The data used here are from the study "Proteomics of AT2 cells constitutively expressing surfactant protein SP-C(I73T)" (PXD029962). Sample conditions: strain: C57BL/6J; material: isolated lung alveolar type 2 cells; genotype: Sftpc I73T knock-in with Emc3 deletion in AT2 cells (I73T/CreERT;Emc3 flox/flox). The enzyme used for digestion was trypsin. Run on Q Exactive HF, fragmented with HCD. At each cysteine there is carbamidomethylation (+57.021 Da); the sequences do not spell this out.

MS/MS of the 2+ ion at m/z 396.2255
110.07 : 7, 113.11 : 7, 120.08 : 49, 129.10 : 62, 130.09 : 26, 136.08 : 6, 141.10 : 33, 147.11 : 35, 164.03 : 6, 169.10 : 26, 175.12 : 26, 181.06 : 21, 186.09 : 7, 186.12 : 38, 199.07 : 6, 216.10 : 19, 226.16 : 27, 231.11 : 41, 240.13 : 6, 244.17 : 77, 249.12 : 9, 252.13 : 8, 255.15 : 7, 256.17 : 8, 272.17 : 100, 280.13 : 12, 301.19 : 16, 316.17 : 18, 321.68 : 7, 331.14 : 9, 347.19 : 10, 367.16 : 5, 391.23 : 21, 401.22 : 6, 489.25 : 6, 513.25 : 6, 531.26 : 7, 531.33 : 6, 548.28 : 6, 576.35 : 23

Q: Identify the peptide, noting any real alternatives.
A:
* QKSFGPK (0.90)

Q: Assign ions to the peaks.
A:
244.17 y2
129.10 y1-H2O
120.08 imm(F)
147.11 y1
226.16 y2-H2O
130.09 y1-NH3
301.19 y3
531.26 b5-NH3
548.28 b5
240.13 b2-NH3